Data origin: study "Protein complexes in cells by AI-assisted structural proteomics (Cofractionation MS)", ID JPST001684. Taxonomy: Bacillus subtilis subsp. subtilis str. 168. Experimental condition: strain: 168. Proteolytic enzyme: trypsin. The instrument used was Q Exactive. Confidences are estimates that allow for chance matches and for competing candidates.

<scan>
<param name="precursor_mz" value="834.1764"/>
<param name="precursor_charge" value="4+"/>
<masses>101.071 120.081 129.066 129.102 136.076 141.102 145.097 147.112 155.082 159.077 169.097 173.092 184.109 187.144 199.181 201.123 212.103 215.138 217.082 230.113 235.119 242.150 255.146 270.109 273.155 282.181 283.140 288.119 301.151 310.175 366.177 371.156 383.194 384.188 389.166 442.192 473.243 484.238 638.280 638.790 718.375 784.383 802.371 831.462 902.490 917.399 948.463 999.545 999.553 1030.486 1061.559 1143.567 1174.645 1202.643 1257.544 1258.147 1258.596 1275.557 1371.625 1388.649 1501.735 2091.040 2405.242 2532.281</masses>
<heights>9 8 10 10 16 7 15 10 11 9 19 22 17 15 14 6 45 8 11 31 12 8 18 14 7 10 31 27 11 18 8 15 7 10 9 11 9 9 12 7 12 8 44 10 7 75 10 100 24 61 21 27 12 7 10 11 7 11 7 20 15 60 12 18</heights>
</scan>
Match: AGTATDATIQSLLPHLEKDDILIDGGNTYYK
Certainty: fairly high
Mods: none
Chemical formula: C147H233N37O51
Monoisotopic mass: 3332.6776 Da
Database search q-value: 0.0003
Precursor neutral mass: 3332.676 Da
Stretches of unproven order: A1-G2, T5-L13, P14-I21, G25-T28
Peak annotations:
- y8, 917.40
- y9, 1030.49
- y18, 2091.04
- b3-H2O, 212.10
- y7, 802.37
- b3, 230.11
- b4-H2O, 283.14
- y10, 1143.57
- internal-ATD, 288.12
- internal-TA, 173.09
- y2, 310.18
- immonium Y, 136.08
- internal-TA-CO, 145.10
- internal-TI-CO, 187.14
- internal-ATD-H2O, 270.11
- internal-PH, 235.12
- b24-NH3^2, 1258.15
- internal-TA-H2O, 155.08
- internal-TD, 217.08
- b4, 301.15
- b5-H2O, 384.19
- y1-H2O, 129.10
- y1, 147.11
- b2, 129.07
- internal-TATD, 389.17
- a2, 101.07
- y3, 473.24
- internal-GT, 159.08
- internal-IQ, 242.15
- b9-H2O, 784.38
- internal-TI, 215.14
- a4, 273.16
- internal-SL, 201.12